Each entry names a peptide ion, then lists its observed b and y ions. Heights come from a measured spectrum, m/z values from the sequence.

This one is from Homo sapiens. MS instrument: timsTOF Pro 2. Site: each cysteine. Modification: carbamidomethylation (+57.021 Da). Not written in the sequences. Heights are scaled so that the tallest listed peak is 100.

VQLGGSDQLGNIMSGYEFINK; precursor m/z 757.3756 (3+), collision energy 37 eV
228.134 (rel. int. 63) "b2"; 341.218 (rel. int. 62) "b3"; 398.240 (rel. int. 34) "b4"; 521.308 (rel. int. 100) "y4"; 542.293 (rel. int. 81) "b6";
601.300 (rel. int. 45) "y10++"; 650.351 (rel. int. 87) "y5"; 658.321 (rel. int. 53) "y11++"; 785.379 (rel. int. 99) "b8"; 813.414 (rel. int. 18) "y6";
870.436 (rel. int. 87) "y7"; 898.463 (rel. int. 55) "b9"; 955.484 (rel. int. 40) "b10"; 957.468 (rel. int. 31) "y8"; 1069.527 (rel. int. 48) "b11";
1088.508 (rel. int. 29) "y9"; 1182.611 (rel. int. 31) "b12"; 1201.592 (rel. int. 26) "y10"; 1315.635 (rel. int. 65) "y11"; 1372.657 (rel. int. 18) "y12"

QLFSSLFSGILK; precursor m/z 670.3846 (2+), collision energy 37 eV
242.150 (rel. int. 13) "b2"; 260.197 (rel. int. 8) "y2"; 373.281 (rel. int. 15) "y3"; 389.218 (rel. int. 19) "b3"; 430.302 (rel. int. 27) "y4";
476.250 (rel. int. 4) "b4"; 517.334 (rel. int. 58) "y5"; 563.282 (rel. int. 2) "b5"; 664.403 (rel. int. 71) "y6"; 676.366 (rel. int. 6) "b6";
777.487 (rel. int. 22) "y7"; 823.435 (rel. int. 4) "b7"; 864.519 (rel. int. 100) "y8"; 951.551 (rel. int. 73) "y9"; 1080.572 (rel. int. 6) "b10";
1098.619 (rel. int. 47) "y10"; 1193.656 (rel. int. 4) "b11"; 1211.703 (rel. int. 14) "y11"

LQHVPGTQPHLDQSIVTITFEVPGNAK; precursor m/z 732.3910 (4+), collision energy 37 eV
389.214 (rel. int. 72) "y4"; 478.277 (rel. int. 100) "b4"; 486.267 (rel. int. 54) "y5"; 585.336 (rel. int. 55) "y6"; 632.352 (rel. int. 32) "b6";
714.378 (rel. int. 40) "y7"; 726.373 (rel. int. 63) "b13++"; 769.889 (rel. int. 42) "b14++"; 826.431 (rel. int. 59) "b15++"; 861.446 (rel. int. 65) "y8";
861.458 (rel. int. 32) "b8"; 875.965 (rel. int. 51) "b16++"; 962.494 (rel. int. 9) "y9"

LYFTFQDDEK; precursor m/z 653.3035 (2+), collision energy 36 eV
391.182 (rel. int. 34) "y3"; 424.223 (rel. int. 79) "b3"; 506.209 (rel. int. 57) "y4"; 525.271 (rel. int. 57) "b4"; 634.268 (rel. int. 46) "y5";
781.336 (rel. int. 100) "y6"; 882.384 (rel. int. 68) "y7"; 1029.452 (rel. int. 38) "y8"; 1030.452 (rel. int. 39) "b8"; 1192.516 (rel. int. 26) "y9"

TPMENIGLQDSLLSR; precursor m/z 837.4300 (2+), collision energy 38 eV
262.151 (rel. int. 36) "y2"; 330.148 (rel. int. 36) "b3"; 375.235 (rel. int. 27) "y3"; 459.191 (rel. int. 42) "b4"; 488.319 (rel. int. 9) "y4";
573.234 (rel. int. 70) "b5"; 575.351 (rel. int. 61) "y5"; 686.318 (rel. int. 100) "b6"; 690.378 (rel. int. 17) "y6"; 743.339 (rel. int. 26) "b7";
818.437 (rel. int. 57) "y7"; 856.423 (rel. int. 14) "b8"; 931.521 (rel. int. 19) "y8"; 984.482 (rel. int. 11) "b9"; 988.542 (rel. int. 94) "y9";
1099.509 (rel. int. 18) "b10"; 1101.626 (rel. int. 14) "y10"; 1186.541 (rel. int. 11) "b11"; 1215.669 (rel. int. 19) "y11"; 1299.625 (rel. int. 7) "b12";
1344.712 (rel. int. 16) "y12"; 1412.709 (rel. int. 7) "b13"; 1475.752 (rel. int. 7) "y13"; 1499.741 (rel. int. 9) "b14"